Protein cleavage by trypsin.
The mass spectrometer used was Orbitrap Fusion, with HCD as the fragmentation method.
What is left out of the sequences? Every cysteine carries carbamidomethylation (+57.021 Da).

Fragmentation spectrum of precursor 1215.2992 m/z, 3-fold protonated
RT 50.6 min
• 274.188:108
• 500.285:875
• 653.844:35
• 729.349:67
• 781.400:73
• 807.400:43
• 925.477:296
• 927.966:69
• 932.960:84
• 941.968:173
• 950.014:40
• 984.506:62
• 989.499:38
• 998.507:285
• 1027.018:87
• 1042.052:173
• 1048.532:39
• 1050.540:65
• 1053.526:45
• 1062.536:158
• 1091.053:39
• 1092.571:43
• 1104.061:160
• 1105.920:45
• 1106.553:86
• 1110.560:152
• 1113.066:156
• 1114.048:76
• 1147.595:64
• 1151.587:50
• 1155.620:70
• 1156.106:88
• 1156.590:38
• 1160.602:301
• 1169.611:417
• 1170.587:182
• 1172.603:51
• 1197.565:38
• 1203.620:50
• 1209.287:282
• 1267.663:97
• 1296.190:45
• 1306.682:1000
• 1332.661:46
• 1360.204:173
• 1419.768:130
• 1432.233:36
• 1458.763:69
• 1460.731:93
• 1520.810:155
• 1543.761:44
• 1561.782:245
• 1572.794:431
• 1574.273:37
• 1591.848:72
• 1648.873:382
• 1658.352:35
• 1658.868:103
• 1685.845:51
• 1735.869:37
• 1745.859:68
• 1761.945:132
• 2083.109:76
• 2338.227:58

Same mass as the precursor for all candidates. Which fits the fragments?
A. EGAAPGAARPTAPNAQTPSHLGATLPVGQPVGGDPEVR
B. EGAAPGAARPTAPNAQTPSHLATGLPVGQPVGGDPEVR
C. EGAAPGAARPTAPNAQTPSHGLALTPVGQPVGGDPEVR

The peptide is EGAAPGAARPTAPNAQTPSHLGATLPVGQPVGGDPEVR (A). Matched b and y fragment ions: 39 for A, 35 for B and 35 for C.

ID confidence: almost certain, 99%
Fragment assignments: 274.188 y2, 500.285 y4, 653.844 y13(2+), 729.349 y7, 781.400 b9, 925.477 y9, 932.960 b20-H2O(2+), 941.968 b20(2+), 950.014 y19(2+), 989.499 b21-H2O(2+), 998.507 b21(2+), 1027.018 b22(2+), 1042.052 y21(2+), 1050.540 b12, 1053.526 y10, 1062.536 b23(2+), 1092.571 y22(2+), 1104.061 b24-H2O(2+), 1110.560 y11, 1113.066 b24(2+), 1147.595 b13, 1156.590 y23(2+), 1160.602 b25-H2O(2+), 1169.611 b25(2+), 1209.287 p-H2O(3+), 1267.663 b27(2+), 1296.190 b28(2+), 1306.682 y13, 1332.661 b15, 1360.204 b29(2+), 1419.768 y14, 1432.233 y29(2+), 1460.731 b16, 1520.810 y15, 1543.761 b17-H2O, 1561.782 b17, 1572.794 b34(2+), 1591.848 y16, 1648.873 y17, 1658.352 y34(2+), 1658.868 y34(2+) 13C, 1685.845 b36(2+), 1745.859 b19, 1761.945 y18, 2083.109 y21, 2338.227 b25